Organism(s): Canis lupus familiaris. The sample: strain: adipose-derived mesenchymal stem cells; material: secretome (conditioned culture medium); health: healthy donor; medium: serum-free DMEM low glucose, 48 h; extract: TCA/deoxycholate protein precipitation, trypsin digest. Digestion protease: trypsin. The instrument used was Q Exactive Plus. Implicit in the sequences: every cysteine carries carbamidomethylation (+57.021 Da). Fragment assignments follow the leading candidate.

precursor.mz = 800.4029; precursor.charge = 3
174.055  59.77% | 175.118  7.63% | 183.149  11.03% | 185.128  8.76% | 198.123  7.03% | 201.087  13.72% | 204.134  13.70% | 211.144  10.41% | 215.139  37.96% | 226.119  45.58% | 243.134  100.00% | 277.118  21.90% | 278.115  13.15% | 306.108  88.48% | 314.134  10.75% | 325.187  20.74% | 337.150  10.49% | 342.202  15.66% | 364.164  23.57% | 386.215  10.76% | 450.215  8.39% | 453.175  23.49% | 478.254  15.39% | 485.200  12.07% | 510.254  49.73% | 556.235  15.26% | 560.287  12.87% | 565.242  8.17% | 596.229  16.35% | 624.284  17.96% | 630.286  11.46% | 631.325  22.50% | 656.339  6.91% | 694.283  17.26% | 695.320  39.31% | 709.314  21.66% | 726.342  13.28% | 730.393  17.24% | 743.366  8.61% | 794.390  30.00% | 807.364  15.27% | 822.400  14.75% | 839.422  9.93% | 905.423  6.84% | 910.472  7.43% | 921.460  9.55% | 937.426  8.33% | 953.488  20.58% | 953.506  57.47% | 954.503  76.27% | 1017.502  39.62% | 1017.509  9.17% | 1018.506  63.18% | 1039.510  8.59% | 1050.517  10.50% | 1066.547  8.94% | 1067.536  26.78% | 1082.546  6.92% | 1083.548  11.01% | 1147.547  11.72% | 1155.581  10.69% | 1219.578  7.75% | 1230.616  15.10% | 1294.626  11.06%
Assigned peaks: 204.134 -> y2, 364.164 -> y3, 624.284 -> y5, 695.320 -> y6, 794.390 -> y7, 510.254 -> y9^2, 1219.578 -> y11, 243.134 -> b2, 342.202 -> b3, 1067.536 -> b11, 560.287 -> y5-CH4SO, 631.325 -> y6-CH4SO, 730.393 -> y7-CH4SO, 905.423 -> y8-NH3, 478.254 -> y9-CH4SO^2, 1155.581 -> y11-CH4SO, 937.426 -> b10-NH3, 1050.517 -> b11-NH3, 215.139 -> a2, 314.134 -> int PTD, 325.187 -> int PQV, 485.200 -> int PTDGN, 556.235 -> int PTDGNA, 656.339 -> int PQVAM(+15.99)L
Peptide candidates:
#1 LEVPTDGNAGLLAEPQVAM(+15.99)LCGK	fairly high
Molecular formula: C102H171N27O35S2; Precursor error: -0.2 ppm; Intensity explained: 39%; Bonds covered: 10 of 22; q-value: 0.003; Termini: one end was not made by the enzyme